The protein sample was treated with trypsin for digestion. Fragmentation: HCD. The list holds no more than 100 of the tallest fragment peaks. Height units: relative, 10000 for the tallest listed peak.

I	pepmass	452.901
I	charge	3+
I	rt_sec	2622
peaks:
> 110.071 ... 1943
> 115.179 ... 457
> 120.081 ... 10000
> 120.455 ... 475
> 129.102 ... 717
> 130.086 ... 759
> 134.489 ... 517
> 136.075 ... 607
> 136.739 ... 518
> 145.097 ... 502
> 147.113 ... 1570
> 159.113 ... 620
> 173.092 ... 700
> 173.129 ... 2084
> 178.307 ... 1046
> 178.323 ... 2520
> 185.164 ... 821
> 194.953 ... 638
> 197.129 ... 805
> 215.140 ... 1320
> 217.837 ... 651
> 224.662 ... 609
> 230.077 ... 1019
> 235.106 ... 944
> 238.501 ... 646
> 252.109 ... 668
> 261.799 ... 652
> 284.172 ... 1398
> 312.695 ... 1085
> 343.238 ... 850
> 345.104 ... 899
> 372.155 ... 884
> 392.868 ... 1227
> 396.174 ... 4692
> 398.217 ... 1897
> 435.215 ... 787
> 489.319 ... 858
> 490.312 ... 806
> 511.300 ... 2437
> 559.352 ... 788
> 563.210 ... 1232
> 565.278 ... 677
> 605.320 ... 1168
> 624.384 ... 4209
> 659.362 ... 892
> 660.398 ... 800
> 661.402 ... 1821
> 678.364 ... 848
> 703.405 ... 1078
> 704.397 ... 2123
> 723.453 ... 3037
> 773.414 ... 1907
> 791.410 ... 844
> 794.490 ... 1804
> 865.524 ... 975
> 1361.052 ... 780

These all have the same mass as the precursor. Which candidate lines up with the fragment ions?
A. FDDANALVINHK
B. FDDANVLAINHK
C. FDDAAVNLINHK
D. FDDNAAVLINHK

D, i.e. FDDNAAVLINHK.

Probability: 99%
Ions assigned: y1 +K 147.113, y2 +H 284.172, y3 +N 398.217, y4 +I 511.300, y5 +L 624.384, y5^2 312.695, y6 +V 723.453, y7 +A 794.490, y8 +A 865.524, y11^2 +DDN 605.320, b5 563.210, y1-H2O 129.102, y1-NH3 130.086, a2 235.106, internal-DN 230.077, internal-NH 252.109, internal-DDN 345.104, internal-DNAA 372.155, immonium H 110.071, immonium F 120.081